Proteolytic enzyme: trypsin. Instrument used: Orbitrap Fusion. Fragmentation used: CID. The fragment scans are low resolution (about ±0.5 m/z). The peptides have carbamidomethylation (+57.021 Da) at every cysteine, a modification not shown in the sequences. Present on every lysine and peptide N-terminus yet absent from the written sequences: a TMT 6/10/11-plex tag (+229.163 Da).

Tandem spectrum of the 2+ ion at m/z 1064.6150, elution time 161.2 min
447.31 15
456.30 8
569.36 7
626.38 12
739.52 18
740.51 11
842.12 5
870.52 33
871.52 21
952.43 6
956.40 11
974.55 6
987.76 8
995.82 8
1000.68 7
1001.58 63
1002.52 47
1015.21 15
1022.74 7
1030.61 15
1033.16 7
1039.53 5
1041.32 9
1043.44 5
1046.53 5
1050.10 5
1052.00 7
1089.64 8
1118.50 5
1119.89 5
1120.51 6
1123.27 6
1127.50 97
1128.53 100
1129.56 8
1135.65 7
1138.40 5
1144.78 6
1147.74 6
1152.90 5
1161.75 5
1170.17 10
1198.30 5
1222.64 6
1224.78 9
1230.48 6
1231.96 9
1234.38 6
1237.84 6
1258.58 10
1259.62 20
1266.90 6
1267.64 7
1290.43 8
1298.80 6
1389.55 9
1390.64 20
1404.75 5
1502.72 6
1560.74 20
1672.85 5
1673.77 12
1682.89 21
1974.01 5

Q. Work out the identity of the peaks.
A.
447.31  y(2)+
1030.61  y(7)+
1127.50  y(8)+
1258.58  y(9)+
1389.55  y(10)+
1502.72  y(11)+
1672.85  y(13)+
456.30  b(2)+
569.36  b(3)+
626.38  b(4)+
739.52  b(5)+
870.52  b(6)+
1001.58  b(7)+
1266.90  b(10)+
740.51  b(5)+ isotope
871.52  b(6)+ isotope
1002.52  b(7)+ isotope

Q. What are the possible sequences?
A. LILGLMMPPAHYDAK
Confidence in the match: good, 90%

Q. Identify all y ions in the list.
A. y2, y7, y8, y9, y10, y11 and y13.